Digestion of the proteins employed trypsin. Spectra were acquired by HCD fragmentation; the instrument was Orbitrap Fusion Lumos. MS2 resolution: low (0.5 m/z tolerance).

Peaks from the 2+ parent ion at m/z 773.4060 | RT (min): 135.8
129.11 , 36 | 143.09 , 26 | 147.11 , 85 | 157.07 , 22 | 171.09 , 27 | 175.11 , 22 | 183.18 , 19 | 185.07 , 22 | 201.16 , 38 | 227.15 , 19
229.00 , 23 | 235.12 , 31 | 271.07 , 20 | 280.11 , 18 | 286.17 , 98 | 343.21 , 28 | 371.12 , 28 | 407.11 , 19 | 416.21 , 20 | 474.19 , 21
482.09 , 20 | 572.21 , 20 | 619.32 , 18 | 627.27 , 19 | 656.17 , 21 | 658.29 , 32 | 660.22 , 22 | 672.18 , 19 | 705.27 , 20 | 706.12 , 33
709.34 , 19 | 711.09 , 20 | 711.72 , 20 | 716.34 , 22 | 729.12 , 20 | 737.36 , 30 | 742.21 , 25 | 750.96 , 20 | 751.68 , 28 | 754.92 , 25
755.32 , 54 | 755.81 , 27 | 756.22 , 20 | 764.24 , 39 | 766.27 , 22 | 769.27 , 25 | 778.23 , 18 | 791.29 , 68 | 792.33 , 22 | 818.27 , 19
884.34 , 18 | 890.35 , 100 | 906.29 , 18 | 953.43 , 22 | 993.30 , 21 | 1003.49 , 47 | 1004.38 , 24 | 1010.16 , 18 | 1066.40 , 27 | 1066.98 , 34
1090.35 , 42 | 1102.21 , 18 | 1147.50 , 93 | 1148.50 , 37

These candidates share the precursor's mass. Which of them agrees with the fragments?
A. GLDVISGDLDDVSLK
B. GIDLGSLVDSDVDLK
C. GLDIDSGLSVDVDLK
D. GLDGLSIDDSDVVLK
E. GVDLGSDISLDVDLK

B, i.e. GIDLGSLVDSDVDLK.

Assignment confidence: near certain, 99%
Fragment assignments: 890.35 y8 | 286.17 b3 | 1147.50 y11 | 147.11 y1 | 791.29 y7 | 755.32 b8 | 1003.49 y9 | 1090.35 y10 | 764.24 parent-H2O^2 | 1148.50 y11 iso1 | 129.11 y1-H2O | 658.29 y6-H2O | 737.36 b8-H2O | 371.12 a4 | 171.09 b2 | 143.09 a2 | 1004.38 y9 iso1 | 792.33 y7 iso1 | 656.17 b7 | 474.19 y4 | 572.21 y5-NH3